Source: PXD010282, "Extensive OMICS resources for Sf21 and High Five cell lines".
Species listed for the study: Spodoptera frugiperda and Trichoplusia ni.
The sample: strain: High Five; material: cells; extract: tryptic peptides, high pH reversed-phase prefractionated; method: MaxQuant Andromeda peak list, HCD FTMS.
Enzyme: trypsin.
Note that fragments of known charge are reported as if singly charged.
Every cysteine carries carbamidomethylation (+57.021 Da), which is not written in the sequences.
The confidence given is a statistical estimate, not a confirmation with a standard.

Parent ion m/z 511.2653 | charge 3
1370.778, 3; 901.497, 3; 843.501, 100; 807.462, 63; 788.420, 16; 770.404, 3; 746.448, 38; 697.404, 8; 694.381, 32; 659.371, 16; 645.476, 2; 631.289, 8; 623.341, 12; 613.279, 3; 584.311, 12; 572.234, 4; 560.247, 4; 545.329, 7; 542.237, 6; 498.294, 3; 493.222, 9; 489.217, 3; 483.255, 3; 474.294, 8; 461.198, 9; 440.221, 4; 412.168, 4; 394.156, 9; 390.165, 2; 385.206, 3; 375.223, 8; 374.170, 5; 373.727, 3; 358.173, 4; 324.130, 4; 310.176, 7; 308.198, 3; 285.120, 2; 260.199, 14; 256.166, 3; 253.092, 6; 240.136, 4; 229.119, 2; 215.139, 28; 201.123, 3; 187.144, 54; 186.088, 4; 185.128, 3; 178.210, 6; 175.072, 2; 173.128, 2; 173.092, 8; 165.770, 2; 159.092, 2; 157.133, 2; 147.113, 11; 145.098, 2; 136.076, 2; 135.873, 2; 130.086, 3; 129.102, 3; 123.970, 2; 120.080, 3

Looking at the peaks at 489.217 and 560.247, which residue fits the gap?
That is a gap of 71.030, so it matches alanine (A) (residue mass 71.037).

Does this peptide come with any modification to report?
No, none.

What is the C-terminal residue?
Lysine (K)

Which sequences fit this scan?
TAGQMAALENAVDIK
Conf.: high, 99%

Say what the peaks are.
147.113 is y1, 260.199 is y2, 375.223 is y3, 474.294 is y4, 545.329 is y5, 659.371 is y6, 788.420 is y7, 901.497 is y8, 173.092 is b2, 358.173 is b4, 489.217 is b5, 560.247 is b6, 631.289 is b7, 129.102 is y1-H2O, 130.086 is y1-NH3, 770.404 is y7-H2O, 542.237 is b6-H2O, 613.279 is b7-H2O, 145.098 is a2, 256.166 is internal AAL, 385.206 is internal AALE

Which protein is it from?
ATP-binding cassette sub-family F member 1 (LOC118262348, A0A9R0DVW5, Spodoptera frugiperda), residues 358 to 372 (shared; other genes: 2).

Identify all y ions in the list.
y1, y2, y3, y4, y5, y6, y7 and y8.

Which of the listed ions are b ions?
b2, b4, b5, b6 and b7.